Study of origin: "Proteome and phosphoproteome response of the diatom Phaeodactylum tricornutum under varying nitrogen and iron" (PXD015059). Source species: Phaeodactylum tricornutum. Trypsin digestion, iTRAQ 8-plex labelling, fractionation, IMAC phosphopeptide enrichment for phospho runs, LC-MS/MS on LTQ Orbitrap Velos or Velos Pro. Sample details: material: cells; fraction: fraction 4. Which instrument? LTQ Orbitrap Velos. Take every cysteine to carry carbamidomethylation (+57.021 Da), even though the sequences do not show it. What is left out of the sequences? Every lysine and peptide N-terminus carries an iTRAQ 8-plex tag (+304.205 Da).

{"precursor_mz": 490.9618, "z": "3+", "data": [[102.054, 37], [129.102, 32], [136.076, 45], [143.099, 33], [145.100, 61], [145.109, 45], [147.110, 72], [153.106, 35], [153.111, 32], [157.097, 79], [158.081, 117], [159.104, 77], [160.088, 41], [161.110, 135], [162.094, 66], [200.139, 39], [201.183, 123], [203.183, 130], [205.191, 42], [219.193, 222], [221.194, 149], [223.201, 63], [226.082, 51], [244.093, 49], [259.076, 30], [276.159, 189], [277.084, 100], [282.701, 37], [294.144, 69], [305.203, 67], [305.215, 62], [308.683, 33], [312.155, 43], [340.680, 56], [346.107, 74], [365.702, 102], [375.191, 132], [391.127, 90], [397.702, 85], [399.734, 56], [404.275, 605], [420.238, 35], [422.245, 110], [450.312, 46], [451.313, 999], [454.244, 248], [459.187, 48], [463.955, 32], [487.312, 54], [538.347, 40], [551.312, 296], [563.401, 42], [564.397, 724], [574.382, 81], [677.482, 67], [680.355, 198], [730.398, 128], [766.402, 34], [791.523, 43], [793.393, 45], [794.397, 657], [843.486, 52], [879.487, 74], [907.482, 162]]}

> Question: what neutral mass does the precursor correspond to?
The neutral mass is 1469.864 Da, from (m/z − 1.00728) × 3.

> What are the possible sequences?
VM[+15.9949]ENLLK
Match probability: 0.99

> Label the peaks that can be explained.
102.054 = immonium E, 226.082 = int(EN-H2O), 244.093 = int(EN), 259.076 = int(M[+15.9949]E-H2O), 277.084 = int(M[+15.9949]E), 282.701 = y2(2+), 305.215 = whole tag, 391.127 = int(M[+15.9949]EN), 404.275 = b1, 451.313 = y1, 487.312 = b2-CH4SO, 551.312 = b2, 564.397 = y2, 677.482 = y3, 680.355 = b3, 730.398 = b4-CH4SO, 766.402 = a4, 791.523 = y4, 794.397 = b4, 843.486 = b5-CH4SO, 879.487 = a5, 907.482 = b5

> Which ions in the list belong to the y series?
y1, y2, y3 and y4.

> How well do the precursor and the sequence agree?
From the calculated m/z, 490.9652, an error of -6.9 ppm follows.

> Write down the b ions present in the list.
b1, b2, b3, b4 and b5.

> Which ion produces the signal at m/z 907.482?
Ion: b5. m/z: 907.482. Corresponds to the first 5 residues (VMENL), charge 1+.